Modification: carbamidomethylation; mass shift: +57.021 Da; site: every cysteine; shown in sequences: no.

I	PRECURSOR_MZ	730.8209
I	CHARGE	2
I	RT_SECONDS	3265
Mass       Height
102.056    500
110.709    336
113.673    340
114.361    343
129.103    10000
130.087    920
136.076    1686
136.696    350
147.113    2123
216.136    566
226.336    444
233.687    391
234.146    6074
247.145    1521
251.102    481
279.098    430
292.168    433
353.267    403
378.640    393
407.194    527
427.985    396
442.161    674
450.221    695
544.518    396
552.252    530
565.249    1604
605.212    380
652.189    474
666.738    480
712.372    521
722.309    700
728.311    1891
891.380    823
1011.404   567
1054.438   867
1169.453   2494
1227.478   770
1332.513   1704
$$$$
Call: KYDYYYN[Deamidated]TDSK - very high, 99%
Mods: deamidation on N7
Chemical formula: C67H89N13O24
Precursor mass error: +8.8 ppm
Bond coverage: 9 of 10
Source protein: Ras GTPase-activating-like protein IQGAP2 (IQGAP2, Q13576)
Protein positions: 608-618
Organism: Homo sapiens
Order taken from the database: T8-D9
Assignments: y1-H2O 129.10 | y1-NH3 130.09 | imm(Y) 136.08 | y1 147.11 | y2-H2O 216.14 | y2 234.15 | int YD-CO 251.10 | int YD 279.10 | b2 292.17 | b3 407.19 | int YDY 442.16 | y4 450.22 | b4-H2O 552.25 | y5 565.25 | precursor-NH3²⁺ 722.31 | y6 728.31 | y7 891.38 | b7 1011.40 | y8 1054.44 | y9 1169.45 | b9 1227.48 | y10 1332.51

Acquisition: The sample analysed here came from Homo sapiens. Conditions of this sample: method: Q Exactive, LC-MS/MS. Peptides were produced with trypsin as the protease. For these spectra the fragmentation method was HCD.